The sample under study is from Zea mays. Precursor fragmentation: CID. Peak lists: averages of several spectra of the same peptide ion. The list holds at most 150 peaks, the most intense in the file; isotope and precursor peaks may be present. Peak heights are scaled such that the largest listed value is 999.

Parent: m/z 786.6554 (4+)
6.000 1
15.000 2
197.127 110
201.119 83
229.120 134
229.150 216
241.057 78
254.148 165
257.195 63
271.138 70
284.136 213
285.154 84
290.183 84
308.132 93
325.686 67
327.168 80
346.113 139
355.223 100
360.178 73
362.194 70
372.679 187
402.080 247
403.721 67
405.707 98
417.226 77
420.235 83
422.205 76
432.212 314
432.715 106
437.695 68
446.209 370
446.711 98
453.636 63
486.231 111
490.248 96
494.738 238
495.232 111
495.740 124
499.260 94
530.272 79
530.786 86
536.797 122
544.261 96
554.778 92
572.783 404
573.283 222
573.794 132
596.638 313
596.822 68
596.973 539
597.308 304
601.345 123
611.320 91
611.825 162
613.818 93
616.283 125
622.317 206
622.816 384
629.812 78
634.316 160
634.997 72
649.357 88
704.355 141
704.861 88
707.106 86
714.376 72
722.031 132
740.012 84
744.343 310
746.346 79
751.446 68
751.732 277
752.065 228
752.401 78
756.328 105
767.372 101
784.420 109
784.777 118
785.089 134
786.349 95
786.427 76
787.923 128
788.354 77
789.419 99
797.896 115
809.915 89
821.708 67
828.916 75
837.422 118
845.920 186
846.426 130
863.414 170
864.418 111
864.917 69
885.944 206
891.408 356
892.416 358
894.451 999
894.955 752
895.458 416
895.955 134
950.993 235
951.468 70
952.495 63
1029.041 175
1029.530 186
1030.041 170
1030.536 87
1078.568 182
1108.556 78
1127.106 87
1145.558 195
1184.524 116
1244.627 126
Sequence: AC[Carbamidomethyl]RVEQFPVGVLPPWWLSGGGAEYVGRR
Est. probability: 90%
Theoretical neutral mass: 3142.5923 Da | Intensity explained: 63% | Bonds covered: 13 of 27
Peak assignments:
  197.127 int. PV
  201.119 int. LS
  229.120 int. VE
  254.148 int. PVG
  284.136 int. PW
  325.686 y5 2+
  360.178 a3
  372.679 b6 2+
  417.226 y7-NH3 2+
  437.695 b7-NH3 2+
  446.209 b7 2+
  446.711 b7 2+ isotope
  486.231 b8-NH3 2+
  494.738 b8 2+
  495.232 b8 2+ isotope
  495.740 b8 2+ 2nd isotope
  544.261 b9 2+
  554.778 y11 2+
  572.783 b10 2+
  573.283 int. WWLS
  596.638 y16 3+
  596.973 y16 3+ isotope
  597.308 y16 3+ 2nd isotope
  611.320 y12 2+
  616.283 b5
  622.317 b11 2+
  634.316 y17 3+
  704.355 y13 2+
  704.861 y13 2+ isotope
  744.343 b6
  751.732 y21 3+
  752.065 y21 3+ isotope
  752.401 y21 3+ 2nd isotope
  837.422 y15-NH3 2+
  845.920 y15 2+
  846.426 y15 2+ isotope
  863.414 a7
  864.418 a7 isotope
  885.944 y16-NH3 2+
  891.408 b7
  892.416 b7 isotope
  894.451 y16 2+
  894.955 y16 2+ isotope
  895.458 y16 2+ 2nd isotope
  895.955 y16 2+ 3rd isotope
  950.993 y17 2+
  1029.041 y19 2+
  1029.530 y19 2+ isotope
  1030.041 y19 2+ 2nd isotope
  1030.536 y19 2+ 3rd isotope
  1078.568 y20 2+
  1108.556 y11
  1127.106 y21 2+